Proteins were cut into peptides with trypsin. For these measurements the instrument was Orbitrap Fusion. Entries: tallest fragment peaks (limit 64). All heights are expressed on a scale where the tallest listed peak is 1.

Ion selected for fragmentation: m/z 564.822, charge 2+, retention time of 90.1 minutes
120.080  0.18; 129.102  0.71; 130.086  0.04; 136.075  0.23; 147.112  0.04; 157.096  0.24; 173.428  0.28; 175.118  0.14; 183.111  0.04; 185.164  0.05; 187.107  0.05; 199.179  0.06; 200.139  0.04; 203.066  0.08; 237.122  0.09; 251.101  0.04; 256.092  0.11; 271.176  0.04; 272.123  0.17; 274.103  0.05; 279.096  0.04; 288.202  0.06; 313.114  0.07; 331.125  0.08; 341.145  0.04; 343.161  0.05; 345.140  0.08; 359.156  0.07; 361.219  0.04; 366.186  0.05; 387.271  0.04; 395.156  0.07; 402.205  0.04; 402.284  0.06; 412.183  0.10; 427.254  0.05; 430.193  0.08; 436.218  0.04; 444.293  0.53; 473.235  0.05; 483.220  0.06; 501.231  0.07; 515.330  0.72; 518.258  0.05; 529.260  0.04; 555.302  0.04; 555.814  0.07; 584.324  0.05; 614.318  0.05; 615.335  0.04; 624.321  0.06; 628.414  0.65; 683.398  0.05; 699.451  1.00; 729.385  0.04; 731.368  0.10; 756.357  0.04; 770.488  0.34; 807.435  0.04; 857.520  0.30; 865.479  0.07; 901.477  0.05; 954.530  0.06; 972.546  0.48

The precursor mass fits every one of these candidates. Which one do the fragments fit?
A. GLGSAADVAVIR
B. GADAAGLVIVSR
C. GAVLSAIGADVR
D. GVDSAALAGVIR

D
How many b and y ions match? 4 for A, 3 for B, 2 for C and 17 for D.

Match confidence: 99%
Ion assignments: 175.118 is y1; 288.202 is y2; 387.271 is y3; 444.293 is y4; 515.330 is y5; 628.414 is y6; 699.451 is y7; 770.488 is y8; 857.520 is y9; 972.546 is y10; 157.096 is b2; 272.123 is b3; 359.156 is b4; 430.193 is b5; 501.231 is b6; 614.318 is b7; 954.530 is b11; 271.176 is y2-NH3; 341.145 is b4-H2O; 412.183 is b5-H2O; 483.220 is b6-H2O; 129.102 is a2; 473.235 is a6; 555.814 is p-H2O 2+; 203.066 is internal DS; 256.092 is internal DSA-H2O; 274.103 is internal DSA; 345.140 is internal DSAA